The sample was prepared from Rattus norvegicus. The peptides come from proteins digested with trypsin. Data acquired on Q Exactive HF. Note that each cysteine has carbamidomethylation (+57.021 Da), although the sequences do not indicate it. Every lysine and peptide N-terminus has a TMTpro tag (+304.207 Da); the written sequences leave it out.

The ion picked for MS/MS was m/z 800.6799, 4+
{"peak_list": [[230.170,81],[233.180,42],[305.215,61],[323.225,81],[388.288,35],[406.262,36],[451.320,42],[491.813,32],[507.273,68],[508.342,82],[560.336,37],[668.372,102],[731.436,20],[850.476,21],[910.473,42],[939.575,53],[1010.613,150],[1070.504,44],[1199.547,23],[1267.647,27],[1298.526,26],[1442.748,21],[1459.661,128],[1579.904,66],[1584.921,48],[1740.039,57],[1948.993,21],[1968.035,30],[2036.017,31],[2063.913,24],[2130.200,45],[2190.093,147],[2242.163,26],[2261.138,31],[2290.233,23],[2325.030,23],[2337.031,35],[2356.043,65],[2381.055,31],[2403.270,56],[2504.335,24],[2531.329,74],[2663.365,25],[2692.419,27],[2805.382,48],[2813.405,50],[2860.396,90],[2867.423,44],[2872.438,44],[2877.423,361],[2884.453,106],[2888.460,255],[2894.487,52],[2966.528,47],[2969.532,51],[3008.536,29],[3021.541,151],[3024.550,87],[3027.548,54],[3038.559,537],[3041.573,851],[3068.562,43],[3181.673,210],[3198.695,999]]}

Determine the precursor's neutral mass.
Subtract 1.00728 from the m/z and multiply the result by 4: 3198.690 Da.

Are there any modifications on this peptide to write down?
No, none to report.

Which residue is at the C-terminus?
Lysine, written K.

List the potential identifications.
SDKAPGSGKPYECNQCGK - 99%

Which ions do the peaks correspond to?
tag ion at 305.22, y1 at 451.32, b2 at 507.27, y2 at 508.34, y3 at 668.37, y5 at 910.47, b3 at 939.58, b4 at 1010.61, y6 at 1070.50, y7 at 1199.55, y9 at 1459.66, y11 at 1948.99, y12 at 2036.02, b12 at 2130.20, y14 at 2190.09, y15 at 2261.14, b13 at 2290.23

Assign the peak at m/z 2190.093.
m/z 2190.093 is assigned as y14, that is, the last 14 residues (PGSGKPYECNQCGK), charge 1+.

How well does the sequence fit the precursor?
-0.1 ppm, based on a calculated m/z of 800.6800.